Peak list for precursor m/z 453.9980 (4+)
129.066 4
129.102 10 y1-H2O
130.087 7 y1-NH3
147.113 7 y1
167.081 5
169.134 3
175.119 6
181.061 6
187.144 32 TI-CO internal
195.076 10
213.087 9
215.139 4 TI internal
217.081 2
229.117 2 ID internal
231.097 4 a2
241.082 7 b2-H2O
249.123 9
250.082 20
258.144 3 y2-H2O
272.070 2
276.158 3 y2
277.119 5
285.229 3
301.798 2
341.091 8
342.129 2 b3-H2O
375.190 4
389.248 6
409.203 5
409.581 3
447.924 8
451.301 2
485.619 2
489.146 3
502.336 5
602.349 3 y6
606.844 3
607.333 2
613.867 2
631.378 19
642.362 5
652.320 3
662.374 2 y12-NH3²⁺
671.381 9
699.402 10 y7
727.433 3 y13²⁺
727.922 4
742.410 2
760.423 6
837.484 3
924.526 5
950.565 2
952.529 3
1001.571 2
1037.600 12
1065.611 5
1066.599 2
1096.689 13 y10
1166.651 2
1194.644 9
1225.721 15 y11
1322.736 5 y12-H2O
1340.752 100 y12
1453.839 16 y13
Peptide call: EETIDELRKPGGVLEK
How sure: 0.99
Calculated mass: 1811.9629 Da; Error: +0.0 ppm; Share of listed intensity explained: 52%; Protein match: Heterokaryon incompatibility domain-containing protein (SMACR_08124, A0A8S8ZIJ3); Taxon: Sordaria macrospora

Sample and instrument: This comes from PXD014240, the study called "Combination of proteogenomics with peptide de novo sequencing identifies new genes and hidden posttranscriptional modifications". Organism of origin: Sordaria macrospora. Conditions of this sample: strain: R19027 (wild type); genotype: wild type; genome: PRJNA391581; material: mycelium; time: 7 days; medium: BMM liquid medium; method: trypsin digestion, pH 8. Proteolytic enzyme: trypsin.